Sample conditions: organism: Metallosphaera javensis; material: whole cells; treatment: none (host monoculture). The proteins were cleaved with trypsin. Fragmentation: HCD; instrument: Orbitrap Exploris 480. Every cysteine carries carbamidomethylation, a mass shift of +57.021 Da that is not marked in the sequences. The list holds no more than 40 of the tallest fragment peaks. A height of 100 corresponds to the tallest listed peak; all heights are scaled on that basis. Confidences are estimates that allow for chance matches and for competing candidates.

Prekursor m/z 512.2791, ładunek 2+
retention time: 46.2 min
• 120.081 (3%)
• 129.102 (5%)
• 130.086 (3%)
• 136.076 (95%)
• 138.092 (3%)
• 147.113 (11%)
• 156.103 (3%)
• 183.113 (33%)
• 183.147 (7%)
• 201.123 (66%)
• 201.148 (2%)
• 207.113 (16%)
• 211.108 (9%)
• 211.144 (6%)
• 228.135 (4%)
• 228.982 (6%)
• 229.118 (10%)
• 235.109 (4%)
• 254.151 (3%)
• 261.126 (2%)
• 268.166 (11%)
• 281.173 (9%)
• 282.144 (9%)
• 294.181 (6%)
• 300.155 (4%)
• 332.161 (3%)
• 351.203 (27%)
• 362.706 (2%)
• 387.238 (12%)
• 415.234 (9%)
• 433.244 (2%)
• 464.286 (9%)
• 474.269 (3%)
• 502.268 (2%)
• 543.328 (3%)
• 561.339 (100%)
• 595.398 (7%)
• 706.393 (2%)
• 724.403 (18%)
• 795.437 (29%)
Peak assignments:
  561.34 y_5
  136.08 Y immonium
  201.12 a_2
  795.44 y_7
  351.20 y_3
  724.40 y_6
  207.11 internal AY-CO
  147.11 y_1
  268.17 internal PLG
  229.12 b_2
  211.11 b_2-H2O
  282.14 b_3-H2O
  281.17 y_5²⁺
  464.29 y_4
  415.23 internal PLGF
  183.15 internal PL-CO
  211.14 internal PL
  294.18 y_2
  129.10 y_1-H2O
  235.11 internal AY
  300.16 b_3
  130.09 y_1-NH3
  332.16 internal AYP
  120.08 F immonium
  261.13 internal YP
  362.71 y_6²⁺
Suggested sequence: EVAYPLGFK, probability 99%
Mods: none
Chemical formula: C50H74N10O13
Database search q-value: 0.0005
Measured neutral mass: 1022.544 Da
Stretches of unproven order: E1-V2